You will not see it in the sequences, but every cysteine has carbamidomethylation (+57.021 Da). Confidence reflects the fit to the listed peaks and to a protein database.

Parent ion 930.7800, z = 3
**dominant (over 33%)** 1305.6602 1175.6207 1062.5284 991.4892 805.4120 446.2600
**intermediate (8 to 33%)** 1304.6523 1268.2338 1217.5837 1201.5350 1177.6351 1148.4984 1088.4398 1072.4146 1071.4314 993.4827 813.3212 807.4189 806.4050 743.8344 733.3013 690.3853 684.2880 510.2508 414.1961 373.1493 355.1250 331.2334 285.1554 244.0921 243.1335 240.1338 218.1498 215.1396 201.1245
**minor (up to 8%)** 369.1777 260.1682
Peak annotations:
  218.1498 y2 +AK
  331.2334 y3 +L
  446.2600 y4 +D
  690.3853 y6 +ML
  805.4120 y7 +D
  991.4892 y8 +W
  1062.5284 y9 +A
  1175.6207 y10 +L
  1304.6523 y11 +E
  201.1245 b2 +SL
  1088.4398 b9
  1201.5350 b10 +I
  684.2880 b6-NH3
  813.3212 b7-NH3
  215.1396 internal EI-CO
  243.1335 internal EI
  244.0921 internal EN
  285.1554 internal IGN
  373.1493 internal AWD
  414.1961 internal EIGN
  1305.6602 y11 isotope
Interpretation: SLQENEEEEIGNLELAWDMLDLAK as its M+1 isotope
Posterior probability: 0.90
Molecular formula: C120H189N29O45S | Calculated mass: 2788.3113 Da | Share of listed intensity explained: 80% | Bonds covered: 12 of 23 | Protein match: Nuclear autoantigenic sperm protein (NASP, P49321) | Location: 503-526

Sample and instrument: Species sampled: Homo sapiens. Digestion protease: trypsin. Frag. method: HCD.